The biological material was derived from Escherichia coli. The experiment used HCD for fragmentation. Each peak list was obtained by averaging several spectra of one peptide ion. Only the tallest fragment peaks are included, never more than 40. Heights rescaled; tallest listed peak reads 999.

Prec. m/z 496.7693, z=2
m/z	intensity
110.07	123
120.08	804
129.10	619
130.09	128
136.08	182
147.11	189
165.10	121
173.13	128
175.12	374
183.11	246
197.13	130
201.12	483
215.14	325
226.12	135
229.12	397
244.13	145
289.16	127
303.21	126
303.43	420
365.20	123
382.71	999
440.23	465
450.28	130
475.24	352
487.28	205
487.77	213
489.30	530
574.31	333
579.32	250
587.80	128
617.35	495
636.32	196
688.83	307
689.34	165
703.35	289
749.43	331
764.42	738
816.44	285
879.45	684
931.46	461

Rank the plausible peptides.
- LDFQWRK (near certain)

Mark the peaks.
{"y_5^2+": 382.71, "imm(F)": 120.08, "y_5": 764.42, "y_6": 879.45, "y_1-H2O": 129.10, "y_3": 489.30, "y_4": 617.35, "a_2": 201.12, "y_6^2+": 440.23, "b_2": 229.12, "y_1": 147.11, "y_1-NH3": 130.09, "y_2": 303.21}